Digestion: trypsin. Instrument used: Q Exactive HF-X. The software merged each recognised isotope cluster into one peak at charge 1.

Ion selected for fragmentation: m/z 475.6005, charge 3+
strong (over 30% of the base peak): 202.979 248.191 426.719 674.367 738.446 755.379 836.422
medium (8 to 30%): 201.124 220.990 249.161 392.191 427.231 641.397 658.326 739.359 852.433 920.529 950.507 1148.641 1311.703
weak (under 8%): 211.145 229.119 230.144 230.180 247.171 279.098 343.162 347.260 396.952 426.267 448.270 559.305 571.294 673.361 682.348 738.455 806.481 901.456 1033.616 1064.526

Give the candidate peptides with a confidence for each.
#1 IYDLNK(+4)PEAEPK(+4) (prob. 0.99)

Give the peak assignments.
y6 674.367
y2 248.191
a2 249.161
y11 1311.703
y10 1148.641
y8 920.529
y9 1033.616
y5-H2O 559.305
y2-H2O 230.180
y7 806.481
y4 448.270
int. DLN 343.162

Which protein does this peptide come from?
Serine-threonine kinase receptor-associated protein (STRAP, Q9Y3F4), residues 126 to 137.

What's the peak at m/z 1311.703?
The peak at m/z 1311.703 comes from y11, that is, the last 11 residues (YDLNKPEAEPK), charge 1+.

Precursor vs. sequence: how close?
The computed m/z is 475.6006; the error is therefore -0.1 ppm.